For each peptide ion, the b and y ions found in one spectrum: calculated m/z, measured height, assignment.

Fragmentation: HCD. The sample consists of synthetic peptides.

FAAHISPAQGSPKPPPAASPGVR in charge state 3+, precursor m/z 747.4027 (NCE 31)
175.119 ... 71 [y1]
219.113 ... 90 [b2]
377.714 ... 118 [y8(2+)]
426.240 ... 447 [y9(2+)]
427.209 ... 345 [b4]
462.240 ... 42 [b9(2+)]
474.767 ... 843 [y10(2+)]
515.294 ... 55 [y5]
540.293 ... 298 [b5]
586.331 ... 77 [y6]
627.325 ... 209 [b6]
630.857 ... 32 [y13(2+)]
657.368 ... 33 [y7]
695.367 ... 79 [b14(2+)]
754.421 ... 322 [y8]
795.415 ... 60 [b8]
807.442 ... 349 [y17(2+)]
850.958 ... 714 [y18(2+)]
851.473 ... 902 [y9]
907.500 ... 331 [y19(2+)]
923.473 ... 66 [b9]
948.526 ... 999 [y10]
976.029 ... 61 [y20(2+)]
980.495 ... 66 [b10]
1011.548 ... 49 [y21(2+)]
1067.527 ... 182 [b11]
1076.621 ... 36 [y11]
1173.674 ... 164 [y12]
1260.706 ... 37 [y13]
1292.675 ... 119 [b13]
1317.727 ... 58 [y14]

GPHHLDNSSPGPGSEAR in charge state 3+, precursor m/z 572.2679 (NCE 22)
155.081 ... 11 [b2]
175.119 ... 3 [y1]
246.156 ... 14 [y2]
292.140 ... 3 [b3]
308.656 ... 101 [y6(2+)]
329.159 ... 5 [b6(2+)]
337.167 ... 5 [y7(2+)]
375.199 ... 4 [y3]
385.693 ... 999 [y8(2+)]
429.209 ... 79 [y9(2+)]
429.696 ... 92 [b8(2+)]
462.231 ... 10 [y4]
472.725 ... 5 [y10(2+)]
473.212 ... 478 [b9(2+)]
519.252 ... 13 [y5]
521.739 ... 43 [b10(2+)]
529.747 ... 4 [y11(2+)]
550.249 ... 122 [b11(2+)]
587.260 ... 3 [y12(2+)]
598.776 ... 7 [b12(2+)]
616.305 ... 117 [y6]
627.286 ... 6 [b13(2+)]
643.802 ... 2 [y13(2+)]
657.310 ... 8 [b6]
670.803 ... 4 [b14(2+)]
673.326 ... 86 [y7]
712.332 ... 4 [y14(2+)]
735.324 ... 10 [b15(2+)]
770.379 ... 403 [y8]
780.861 ... 2 [y15(2+)]
857.411 ... 18 [y9]
858.385 ... 30 [b8]
944.443 ... 3 [y10]
945.417 ... 207 [b9]
1099.492 ... 22 [b11]

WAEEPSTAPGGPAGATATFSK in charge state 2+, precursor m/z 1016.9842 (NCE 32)
147.113 ... 16 [y1]
234.145 ... 41 [y2]
258.124 ... 146 [b2]
381.213 ... 34 [y3]
387.166 ... 129 [b3]
482.261 ... 49 [y4]
516.209 ... 79 [b4]
553.298 ... 39 [y5]
581.299 ... 95 [y13(2+)]
654.346 ... 71 [y6]
725.383 ... 34 [y7]
759.383 ... 101 [y17(2+)]
782.404 ... 59 [y8]
872.378 ... 42 [b8]
950.494 ... 112 [y10]
1007.516 ... 82 [y11]
1064.537 ... 92 [y12]
1161.590 ... 999 [y13]
1232.627 ... 144 [y14]
1333.675 ... 30 [y15]
1517.759 ... 267 [y17]

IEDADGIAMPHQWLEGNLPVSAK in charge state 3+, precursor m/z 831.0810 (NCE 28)
147.113 ... 89 [y1]
218.150 ... 61 [y2]
243.134 ... 999 [b2]
305.182 ... 210 [y3]
358.161 ... 504 [b3]
404.250 ... 30 [y4]
429.198 ... 137 [b4]
501.303 ... 484 [y5]
544.225 ... 194 [b5]
601.246 ... 119 [b6]
614.387 ... 62 [y6]
714.330 ... 102 [b7]
728.430 ... 29 [y7]
739.891 ... 159 [y13(2+)]
785.452 ... 178 [y8]
788.418 ... 573 [y14(2+)]
853.938 ... 162 [y15(2+)]
889.456 ... 377 [y16(2+)]
914.494 ... 209 [y9]
939.428 ... 34 [b17(2+)]
945.998 ... 60 [y17(2+)]
974.509 ... 275 [y18(2+)]
1027.578 ... 125 [y10]
1032.023 ... 177 [y19(2+)]
1067.541 ... 109 [y20(2+)]
1213.658 ... 125 [y11]
1341.716 ... 64 [y12]
1575.828 ... 104 [y14]

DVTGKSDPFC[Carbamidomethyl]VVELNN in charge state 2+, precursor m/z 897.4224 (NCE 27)
133.061 ... 161 [y1]
215.103 ... 239 [b2]
247.104 ... 999 [y2]
316.150 ... 107 [b3]
360.188 ... 389 [y3]
373.172 ... 25 [b4]
474.227 ... 19 [b9(2+)]
489.230 ... 387 [y4]
501.267 ... 120 [b5]
554.242 ... 416 [b10(2+)]
588.299 ... 341 [y5]
603.777 ... 547 [b11(2+)]
653.311 ... 469 [b12(2+)]
687.367 ... 78 [y6]
703.326 ... 578 [b7]
717.832 ... 359 [b13(2+)]
774.374 ... 84 [b14(2+)]
790.375 ... 57 [y14(2+)]
800.378 ... 53 [b8]
831.396 ... 36 [b15(2+)]
847.398 ... 79 [y7]
947.447 ... 240 [b9]
1091.519 ... 187 [y9]
1107.478 ... 323 [b10]
1206.546 ... 518 [y10]
1305.614 ... 384 [b12]
1434.657 ... 202 [b13]
1547.741 ... 28 [b14]

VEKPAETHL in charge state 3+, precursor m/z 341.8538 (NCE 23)
132.102 ... 38 [y1]
229.118 ... 34 [b2]
263.155 ... 5 [b5(2+)]
269.161 ... 71 [y2]
334.174 ... 215 [y6(2+)]
357.213 ... 2 [b3]
370.208 ... 80 [y3]
398.222 ... 235 [y7(2+)]
446.730 ... 19 [b8(2+)]
462.743 ... 370 [y8(2+)]
499.251 ... 55 [y4]
570.288 ... 60 [y5]
654.346 ... 2 [b6]
667.341 ... 999 [y6]
755.393 ... 13 [b7]

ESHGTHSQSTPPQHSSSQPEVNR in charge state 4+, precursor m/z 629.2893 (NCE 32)
307.666 ... 256 [y5(2+)]
325.138 ... 42 [b6(2+)]
388.230 ... 77 [y3]
432.683 ... 135 [b8(2+)]
476.199 ... 80 [b9(2+)]
517.273 ... 50 [y4]
526.723 ... 101 [b10(2+)]
570.773 ... 142 [y10(2+)]
614.326 ... 570 [y5]
634.277 ... 61 [b18(3+)]
649.269 ... 82 [b6]
683.329 ... 130 [y12(2+)]
731.855 ... 999 [y13(2+)]
756.335 ... 71 [b14(2+)]
825.895 ... 109 [y15(2+)]
829.416 ... 118 [y7]
916.448 ... 203 [y8]
1003.480 ... 210 [y9]
1140.539 ... 92 [y10]

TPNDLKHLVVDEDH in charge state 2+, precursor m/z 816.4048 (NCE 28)
156.077 ... 999 [y1]
199.108 ... 93 [b2]
271.104 ... 402 [y2]
313.151 ... 23 [b3]
400.146 ... 317 [y3]
428.178 ... 351 [b4]
482.230 ... 29 [y8(2+)]
515.173 ... 439 [y4]
541.262 ... 283 [b5]
546.278 ... 17 [y9(2+)]
559.322 ... 19 [b10(2+)]
602.820 ... 72 [y10(2+)]
614.242 ... 403 [y5]
616.835 ... 40 [b11(2+)]
660.333 ... 70 [y11(2+)]
669.357 ... 260 [b6]
681.357 ... 44 [b12(2+)]
713.310 ... 270 [y6]
717.355 ... 343 [y12(2+)]
738.870 ... 318 [b13(2+)]
765.881 ... 411 [y13(2+)]
806.416 ... 46 [b7]
826.394 ... 241 [y7]
919.500 ... 207 [b8]
963.453 ... 599 [y8]
1018.568 ... 282 [b9]
1091.548 ... 234 [y9]
1117.636 ... 228 [b10]
1204.632 ... 130 [y10]
1232.663 ... 177 [b11]
1319.659 ... 62 [y11]
1361.706 ... 124 [b12]
1433.702 ... 96 [y12]
1476.733 ... 351 [b13]